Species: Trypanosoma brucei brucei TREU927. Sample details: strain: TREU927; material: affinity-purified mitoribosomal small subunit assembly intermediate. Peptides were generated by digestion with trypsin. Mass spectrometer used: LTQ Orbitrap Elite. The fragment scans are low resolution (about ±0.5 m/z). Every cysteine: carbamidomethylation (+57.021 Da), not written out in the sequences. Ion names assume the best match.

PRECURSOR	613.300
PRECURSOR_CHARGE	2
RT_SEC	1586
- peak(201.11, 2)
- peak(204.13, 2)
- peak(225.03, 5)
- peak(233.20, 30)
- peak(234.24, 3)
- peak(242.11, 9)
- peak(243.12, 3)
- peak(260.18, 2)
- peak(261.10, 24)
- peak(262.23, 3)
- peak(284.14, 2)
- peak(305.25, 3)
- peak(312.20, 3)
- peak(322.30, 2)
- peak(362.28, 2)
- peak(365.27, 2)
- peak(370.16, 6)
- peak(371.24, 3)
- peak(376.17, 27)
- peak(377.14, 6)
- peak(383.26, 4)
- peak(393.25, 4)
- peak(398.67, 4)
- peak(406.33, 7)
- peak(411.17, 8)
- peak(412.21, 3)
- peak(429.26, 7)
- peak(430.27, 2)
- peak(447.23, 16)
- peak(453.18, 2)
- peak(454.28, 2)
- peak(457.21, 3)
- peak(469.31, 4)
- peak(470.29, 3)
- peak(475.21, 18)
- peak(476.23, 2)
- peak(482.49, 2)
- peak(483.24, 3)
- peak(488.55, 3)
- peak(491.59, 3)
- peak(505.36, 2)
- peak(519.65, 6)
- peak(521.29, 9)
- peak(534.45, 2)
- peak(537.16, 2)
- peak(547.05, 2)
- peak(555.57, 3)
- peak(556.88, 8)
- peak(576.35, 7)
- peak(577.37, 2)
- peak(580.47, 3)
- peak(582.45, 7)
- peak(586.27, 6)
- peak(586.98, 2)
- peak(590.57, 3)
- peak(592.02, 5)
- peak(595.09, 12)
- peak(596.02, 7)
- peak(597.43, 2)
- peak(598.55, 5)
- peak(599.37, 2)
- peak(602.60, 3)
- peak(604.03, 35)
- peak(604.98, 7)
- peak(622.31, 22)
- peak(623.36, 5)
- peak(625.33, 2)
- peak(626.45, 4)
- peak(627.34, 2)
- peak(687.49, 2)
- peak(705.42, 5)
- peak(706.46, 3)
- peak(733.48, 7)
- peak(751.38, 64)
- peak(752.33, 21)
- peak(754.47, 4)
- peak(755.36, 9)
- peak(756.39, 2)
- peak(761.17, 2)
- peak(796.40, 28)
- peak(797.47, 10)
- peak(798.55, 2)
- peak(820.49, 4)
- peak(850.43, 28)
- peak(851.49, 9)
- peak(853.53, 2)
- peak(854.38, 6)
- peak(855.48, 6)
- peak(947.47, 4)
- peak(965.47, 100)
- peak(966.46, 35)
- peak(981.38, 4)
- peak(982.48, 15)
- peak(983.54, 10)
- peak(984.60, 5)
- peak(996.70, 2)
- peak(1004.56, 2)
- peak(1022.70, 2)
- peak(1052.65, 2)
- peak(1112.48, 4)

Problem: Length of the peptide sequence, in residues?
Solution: 11 amino acid residues.

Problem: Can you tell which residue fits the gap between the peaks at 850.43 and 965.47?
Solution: Observed difference: 115.04. Matching residue: aspartate (D). Residue mass: 115.03.

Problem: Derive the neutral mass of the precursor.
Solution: Neutral mass: 1224.585 Da; formula: (m/z − 1.00728) × 2.

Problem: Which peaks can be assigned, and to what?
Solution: 204.13 is y2; 233.20 is a2; 261.10 is b2 or y5++; 305.25 is y3; 376.17 is b3; 377.14 is b3 13C; 406.33 is y4; 447.23 is a4; 457.21 is b4-H2O; 475.21 is b4; 476.23 is b4 13C; 521.29 is y5; 576.35 is a5; 586.27 is b5-H2O; 604.03 is precursor-H2O++; 622.31 is y6; 623.36 is y6 13C; 705.42 is b6; 706.46 is b6 13C; 751.38 is y7; 752.33 is y7 13C; 820.49 is b7; 850.43 is y8; 851.49 is y8 13C; 947.47 is y9-H2O; 965.47 is y9; 966.46 is y9 13C; 1004.56 is b9-H2O; 1112.48 is y10

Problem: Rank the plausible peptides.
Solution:
1) LFDVETDTTGK: 0.99

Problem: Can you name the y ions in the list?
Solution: y2, y3, y4, y5, y6, y7, y8, y9 and y10.